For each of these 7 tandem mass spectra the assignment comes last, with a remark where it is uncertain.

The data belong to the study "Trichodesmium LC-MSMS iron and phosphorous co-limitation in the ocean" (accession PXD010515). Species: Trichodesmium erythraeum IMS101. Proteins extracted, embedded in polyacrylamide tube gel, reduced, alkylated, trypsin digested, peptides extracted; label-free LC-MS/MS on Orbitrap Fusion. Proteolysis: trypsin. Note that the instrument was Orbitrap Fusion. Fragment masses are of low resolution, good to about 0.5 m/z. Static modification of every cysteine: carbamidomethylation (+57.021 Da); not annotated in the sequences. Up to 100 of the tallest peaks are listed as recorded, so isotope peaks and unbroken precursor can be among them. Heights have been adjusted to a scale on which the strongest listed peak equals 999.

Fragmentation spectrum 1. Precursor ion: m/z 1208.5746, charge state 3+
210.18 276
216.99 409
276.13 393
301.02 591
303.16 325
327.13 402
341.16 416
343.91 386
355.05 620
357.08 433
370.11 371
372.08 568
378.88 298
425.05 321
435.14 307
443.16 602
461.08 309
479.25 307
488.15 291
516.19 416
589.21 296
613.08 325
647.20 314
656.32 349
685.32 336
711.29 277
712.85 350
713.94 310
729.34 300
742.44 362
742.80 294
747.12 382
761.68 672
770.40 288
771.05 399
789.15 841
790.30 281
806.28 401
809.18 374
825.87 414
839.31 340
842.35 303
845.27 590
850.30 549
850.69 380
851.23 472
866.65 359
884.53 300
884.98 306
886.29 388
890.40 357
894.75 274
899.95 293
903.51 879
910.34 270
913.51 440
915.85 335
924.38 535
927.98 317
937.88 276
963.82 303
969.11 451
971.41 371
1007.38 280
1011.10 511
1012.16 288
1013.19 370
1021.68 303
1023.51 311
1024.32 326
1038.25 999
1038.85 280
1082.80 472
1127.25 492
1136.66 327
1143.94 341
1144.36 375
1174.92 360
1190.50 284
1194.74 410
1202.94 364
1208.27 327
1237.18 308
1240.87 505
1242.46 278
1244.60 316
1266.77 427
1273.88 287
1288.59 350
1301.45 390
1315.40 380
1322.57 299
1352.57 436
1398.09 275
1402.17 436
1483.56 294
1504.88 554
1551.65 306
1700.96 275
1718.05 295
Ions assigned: no ion series assigned
Peptide matches: unassigned

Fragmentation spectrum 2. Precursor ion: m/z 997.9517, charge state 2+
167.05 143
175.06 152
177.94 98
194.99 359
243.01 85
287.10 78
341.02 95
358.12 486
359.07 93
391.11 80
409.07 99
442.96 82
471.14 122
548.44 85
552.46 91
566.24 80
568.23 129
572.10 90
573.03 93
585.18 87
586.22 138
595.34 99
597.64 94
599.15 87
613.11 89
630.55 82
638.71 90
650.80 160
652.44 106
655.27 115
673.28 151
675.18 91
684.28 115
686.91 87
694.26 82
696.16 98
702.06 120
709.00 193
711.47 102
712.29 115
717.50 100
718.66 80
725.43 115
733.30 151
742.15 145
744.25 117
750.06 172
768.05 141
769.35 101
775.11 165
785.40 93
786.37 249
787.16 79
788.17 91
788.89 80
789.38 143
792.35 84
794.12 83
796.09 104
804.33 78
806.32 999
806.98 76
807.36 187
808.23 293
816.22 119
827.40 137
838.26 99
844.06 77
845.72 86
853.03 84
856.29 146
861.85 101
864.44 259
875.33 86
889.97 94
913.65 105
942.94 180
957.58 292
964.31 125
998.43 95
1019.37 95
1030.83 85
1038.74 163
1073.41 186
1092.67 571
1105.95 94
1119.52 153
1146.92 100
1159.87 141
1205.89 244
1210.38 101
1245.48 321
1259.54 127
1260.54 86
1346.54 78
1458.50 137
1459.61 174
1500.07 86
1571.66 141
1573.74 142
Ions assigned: no ion series assigned
Peptide matches: no confident match

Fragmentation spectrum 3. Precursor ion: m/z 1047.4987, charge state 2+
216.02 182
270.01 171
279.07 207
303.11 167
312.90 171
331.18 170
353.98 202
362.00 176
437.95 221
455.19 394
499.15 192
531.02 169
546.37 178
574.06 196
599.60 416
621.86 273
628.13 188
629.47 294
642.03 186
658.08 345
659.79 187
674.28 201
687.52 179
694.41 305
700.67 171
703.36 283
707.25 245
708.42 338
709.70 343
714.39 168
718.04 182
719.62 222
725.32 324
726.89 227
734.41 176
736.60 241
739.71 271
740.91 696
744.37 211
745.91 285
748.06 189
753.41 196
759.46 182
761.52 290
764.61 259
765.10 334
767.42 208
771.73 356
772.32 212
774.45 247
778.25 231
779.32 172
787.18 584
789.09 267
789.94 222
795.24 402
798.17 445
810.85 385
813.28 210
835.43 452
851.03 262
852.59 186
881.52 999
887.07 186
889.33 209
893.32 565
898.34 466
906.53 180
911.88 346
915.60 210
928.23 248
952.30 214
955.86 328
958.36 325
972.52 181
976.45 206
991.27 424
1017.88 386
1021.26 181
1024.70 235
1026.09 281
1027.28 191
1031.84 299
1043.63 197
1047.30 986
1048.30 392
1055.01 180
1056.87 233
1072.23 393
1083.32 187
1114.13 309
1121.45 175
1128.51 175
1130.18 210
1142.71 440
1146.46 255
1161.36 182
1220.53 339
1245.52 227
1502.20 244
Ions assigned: no ion series assigned
Peptide matches: unknown

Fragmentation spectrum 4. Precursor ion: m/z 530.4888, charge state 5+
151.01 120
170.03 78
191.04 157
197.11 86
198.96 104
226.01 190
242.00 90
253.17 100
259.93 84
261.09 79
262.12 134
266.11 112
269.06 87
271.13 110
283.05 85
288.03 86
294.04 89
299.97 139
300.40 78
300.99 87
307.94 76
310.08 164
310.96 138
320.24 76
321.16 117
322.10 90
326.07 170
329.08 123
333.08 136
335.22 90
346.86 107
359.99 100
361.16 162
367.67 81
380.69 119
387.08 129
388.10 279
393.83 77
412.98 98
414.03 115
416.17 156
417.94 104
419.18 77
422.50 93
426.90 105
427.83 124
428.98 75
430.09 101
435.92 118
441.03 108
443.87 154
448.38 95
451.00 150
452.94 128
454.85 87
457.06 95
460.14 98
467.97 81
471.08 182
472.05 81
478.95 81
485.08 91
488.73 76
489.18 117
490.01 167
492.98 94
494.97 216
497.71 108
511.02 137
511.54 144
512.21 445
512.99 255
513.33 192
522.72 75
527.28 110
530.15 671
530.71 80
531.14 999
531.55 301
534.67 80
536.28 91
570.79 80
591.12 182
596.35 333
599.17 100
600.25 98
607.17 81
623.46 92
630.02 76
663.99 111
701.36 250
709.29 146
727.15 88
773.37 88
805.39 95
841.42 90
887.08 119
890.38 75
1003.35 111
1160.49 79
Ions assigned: no ion series assigned
Peptide matches: none found

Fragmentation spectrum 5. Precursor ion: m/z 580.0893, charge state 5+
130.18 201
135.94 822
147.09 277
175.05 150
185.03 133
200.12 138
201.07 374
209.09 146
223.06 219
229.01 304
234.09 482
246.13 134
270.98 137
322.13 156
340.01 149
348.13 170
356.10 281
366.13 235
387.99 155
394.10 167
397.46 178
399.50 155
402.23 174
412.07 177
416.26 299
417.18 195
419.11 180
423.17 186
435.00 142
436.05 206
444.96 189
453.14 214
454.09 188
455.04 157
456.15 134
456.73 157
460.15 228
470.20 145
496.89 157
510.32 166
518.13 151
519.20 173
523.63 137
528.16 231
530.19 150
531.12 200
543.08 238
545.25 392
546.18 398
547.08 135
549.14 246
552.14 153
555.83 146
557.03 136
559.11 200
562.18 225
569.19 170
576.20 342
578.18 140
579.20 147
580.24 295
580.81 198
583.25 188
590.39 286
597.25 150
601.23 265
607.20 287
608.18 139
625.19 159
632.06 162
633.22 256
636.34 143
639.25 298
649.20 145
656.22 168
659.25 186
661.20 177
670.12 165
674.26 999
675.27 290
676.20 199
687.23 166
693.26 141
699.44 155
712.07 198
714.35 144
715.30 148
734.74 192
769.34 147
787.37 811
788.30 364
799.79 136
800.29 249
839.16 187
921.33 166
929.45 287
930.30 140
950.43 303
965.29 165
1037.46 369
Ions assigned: 147.09 is y1 +K, 416.26 is y3 +LR, 545.25 is y4 +E, 674.26 is y5 +E, 787.37 is y6 +L, 950.43 is y7 +Y, 1037.46 is y8 +S, 470.20 is b4, 583.25 is b5 +L, 769.34 is y6-H2O, 453.14 is b4-NH3, 234.09 is a2, 576.20 is y9^2 or y13^3, 135.94 is imm(Y), 675.27 is y5+i, 788.30 is y6+i
Peptide matches: {"NFAHLTVLCNHFQYNSYLEELRK": "fairly confident"}
Modifications: only the fixed ones
Bonds covered: 9 of 22
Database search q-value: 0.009

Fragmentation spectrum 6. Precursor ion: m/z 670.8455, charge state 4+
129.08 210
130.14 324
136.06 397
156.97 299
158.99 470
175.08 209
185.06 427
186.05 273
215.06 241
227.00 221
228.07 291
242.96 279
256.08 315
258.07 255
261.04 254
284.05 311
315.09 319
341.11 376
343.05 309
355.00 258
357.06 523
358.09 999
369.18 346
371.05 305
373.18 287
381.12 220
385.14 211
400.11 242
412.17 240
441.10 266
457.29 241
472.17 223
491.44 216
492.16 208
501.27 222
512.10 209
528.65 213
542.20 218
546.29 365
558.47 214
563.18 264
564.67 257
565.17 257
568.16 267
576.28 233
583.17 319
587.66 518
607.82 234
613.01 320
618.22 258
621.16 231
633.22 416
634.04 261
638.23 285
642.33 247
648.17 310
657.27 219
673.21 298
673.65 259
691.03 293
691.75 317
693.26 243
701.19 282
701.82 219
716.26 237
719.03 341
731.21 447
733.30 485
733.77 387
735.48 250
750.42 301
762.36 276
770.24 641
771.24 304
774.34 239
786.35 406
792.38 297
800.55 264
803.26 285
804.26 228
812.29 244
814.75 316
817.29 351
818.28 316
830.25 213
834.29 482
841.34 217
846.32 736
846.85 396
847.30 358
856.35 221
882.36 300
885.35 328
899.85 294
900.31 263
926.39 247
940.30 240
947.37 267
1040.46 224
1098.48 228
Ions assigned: no ion series assigned
Peptide matches: none found

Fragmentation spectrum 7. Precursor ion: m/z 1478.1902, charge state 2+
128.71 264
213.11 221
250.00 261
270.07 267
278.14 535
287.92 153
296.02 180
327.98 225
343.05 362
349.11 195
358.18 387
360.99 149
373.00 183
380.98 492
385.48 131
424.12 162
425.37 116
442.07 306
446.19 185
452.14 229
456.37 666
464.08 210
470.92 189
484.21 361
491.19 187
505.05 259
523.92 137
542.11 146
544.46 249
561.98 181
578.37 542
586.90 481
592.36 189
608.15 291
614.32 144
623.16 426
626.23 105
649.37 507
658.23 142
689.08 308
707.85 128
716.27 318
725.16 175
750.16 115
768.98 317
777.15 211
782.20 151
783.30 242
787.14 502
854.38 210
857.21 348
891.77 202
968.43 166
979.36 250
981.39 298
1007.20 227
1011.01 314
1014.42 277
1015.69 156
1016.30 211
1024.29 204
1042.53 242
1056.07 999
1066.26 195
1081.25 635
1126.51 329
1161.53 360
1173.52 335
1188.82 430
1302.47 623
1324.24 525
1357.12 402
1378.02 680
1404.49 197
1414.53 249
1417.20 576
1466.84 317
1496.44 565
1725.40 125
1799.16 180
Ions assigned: no ion series assigned
Peptide matches: unassigned